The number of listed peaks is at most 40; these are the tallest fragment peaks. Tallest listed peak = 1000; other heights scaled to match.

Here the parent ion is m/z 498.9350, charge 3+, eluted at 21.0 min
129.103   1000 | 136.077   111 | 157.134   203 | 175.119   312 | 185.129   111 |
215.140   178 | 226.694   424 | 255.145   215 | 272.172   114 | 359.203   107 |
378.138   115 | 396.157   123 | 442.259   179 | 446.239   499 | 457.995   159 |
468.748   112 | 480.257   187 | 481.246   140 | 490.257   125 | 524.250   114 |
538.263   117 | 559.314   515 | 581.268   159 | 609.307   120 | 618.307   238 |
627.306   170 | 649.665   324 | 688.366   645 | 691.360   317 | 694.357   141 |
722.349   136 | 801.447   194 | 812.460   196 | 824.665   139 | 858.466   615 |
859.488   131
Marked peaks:
m/z 175.119: y1
m/z 255.145: y2-NH3
m/z 272.172: y2
m/z 359.203: y3
m/z 446.239: y4
m/z 468.748: b8(2+)
m/z 524.250: int(KEEH)
m/z 559.314: y5
m/z 618.307: y11-H2O(2+)
m/z 627.306: y11(2+)
m/z 688.366: y6
m/z 691.360: y12(2+)
m/z 694.357: b6
m/z 801.447: y7
m/z 858.466: y8
Likeliest peptide: LKEEHGIELSSPR
Confidence: confident
Modified residues: none; Explained intensity: 50%; Cleavages seen: 10 of 12; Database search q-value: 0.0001; Stretches of unproven order: E3-H5

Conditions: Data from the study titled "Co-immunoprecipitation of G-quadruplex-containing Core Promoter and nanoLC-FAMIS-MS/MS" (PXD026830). Sample from Homo sapiens. Biotinylated G4-containing core promoter DNA on streptavidin beads incubated with HEK293T nuclear extract ± TMPyP4; on-bead two-step trypsin digestion in urea, C18 StageTip desalting; EASY-nLC Hypersil GOLD C18, 3 h gradient, Orbitrap Exploris 480 with FAIMS Pro. Recorded for this sample: strain: HEK293T; material: nuclear extract; extract: pull-down with biotinylated G4-containing core promoter DNA; treatment: vehicle (DMSO). Cleavage enzyme: trypsin. Instrument and fragmentation method: Orbitrap Exploris 480, HCD.